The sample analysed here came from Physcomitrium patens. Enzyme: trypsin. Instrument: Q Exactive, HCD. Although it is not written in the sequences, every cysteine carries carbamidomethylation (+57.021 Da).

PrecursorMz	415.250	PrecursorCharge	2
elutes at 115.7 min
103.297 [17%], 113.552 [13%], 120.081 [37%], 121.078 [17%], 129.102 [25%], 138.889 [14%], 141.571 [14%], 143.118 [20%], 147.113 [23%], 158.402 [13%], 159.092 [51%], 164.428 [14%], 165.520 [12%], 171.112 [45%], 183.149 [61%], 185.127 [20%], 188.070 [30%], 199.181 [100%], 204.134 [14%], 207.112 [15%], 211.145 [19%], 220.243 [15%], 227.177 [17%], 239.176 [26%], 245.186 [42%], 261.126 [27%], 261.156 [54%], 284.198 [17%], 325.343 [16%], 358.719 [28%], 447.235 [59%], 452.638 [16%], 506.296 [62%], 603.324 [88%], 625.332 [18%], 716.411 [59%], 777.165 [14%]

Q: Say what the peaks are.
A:
| m/z | ion |
|---|---|
| 129.102 | y1-H2O |
| 143.118 | LG-CO internal |
| 147.113 | y1 |
| 159.092 | W immonium |
| 171.112 | LG internal |
| 199.181 | a2 |
| 204.134 | y2 |
| 227.177 | b2 |
| 261.156 | y3 |
| 284.198 | b3 |
| 447.235 | y4 |
| 603.324 | y6 |
| 716.411 | y7 |

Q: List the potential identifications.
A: ILGVWGGK
Probability: 0.99

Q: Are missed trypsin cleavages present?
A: No.

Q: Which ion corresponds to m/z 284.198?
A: You are looking at b3 at m/z 284.198, which corresponds to the first 3 residues (ILG), charge 1+.

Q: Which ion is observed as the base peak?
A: The peak at m/z 199.181 is the ion a2, which here means the first 2 residues (IL), charge 1+, minus CO.

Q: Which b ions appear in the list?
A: b2 and b3.